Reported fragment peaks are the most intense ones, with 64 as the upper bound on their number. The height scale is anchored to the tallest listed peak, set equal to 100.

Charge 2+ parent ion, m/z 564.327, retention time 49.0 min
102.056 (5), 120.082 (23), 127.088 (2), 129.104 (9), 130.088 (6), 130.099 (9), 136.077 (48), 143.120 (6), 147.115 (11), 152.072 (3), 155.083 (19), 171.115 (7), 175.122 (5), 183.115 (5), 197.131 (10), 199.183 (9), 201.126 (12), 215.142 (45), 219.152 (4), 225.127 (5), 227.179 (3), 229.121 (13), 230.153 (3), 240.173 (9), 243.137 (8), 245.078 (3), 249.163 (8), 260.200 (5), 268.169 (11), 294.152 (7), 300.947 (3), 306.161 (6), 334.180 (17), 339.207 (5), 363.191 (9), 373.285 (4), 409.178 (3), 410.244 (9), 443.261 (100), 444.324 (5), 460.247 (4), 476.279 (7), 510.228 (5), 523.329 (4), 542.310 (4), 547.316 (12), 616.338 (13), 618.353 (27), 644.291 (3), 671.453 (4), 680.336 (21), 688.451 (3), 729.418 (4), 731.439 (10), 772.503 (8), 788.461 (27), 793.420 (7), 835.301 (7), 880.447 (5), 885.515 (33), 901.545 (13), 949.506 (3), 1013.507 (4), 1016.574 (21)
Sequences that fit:
* ELPGIAAISEK, 99%
Chemical formula: C50H86N12O17
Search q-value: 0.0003
Neutral mass: 1126.639 Da
Order not fixed by the main ion series: E1-L2, S9-E10
Assignments: 443.261: y9²⁺, 215.142: a2, 885.515: y9, 618.353: y6, 788.461: y8, 155.083: int(PG), 201.126: int(IS), 547.316: y5, 147.115: y1, 268.169: int(LPG), 731.439: y7, 363.191: y3, 129.104: y1-H2O, 410.244: int(PGIAA), 243.137: b2, 476.279: y4, 171.115: int(GI), 143.120: int(GI-CO), 130.088: y1-NH3, 339.207: int(PGIA), 183.115: int(IS-H2O), 102.056: a1, 225.127: b2-H2O, 523.329: int(PGIAAI), 127.088: int(PG-CO)

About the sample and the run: Proteolysis: trypsin. For these measurements the instrument was Q Exactive HF-X and fragmentation was done by HCD.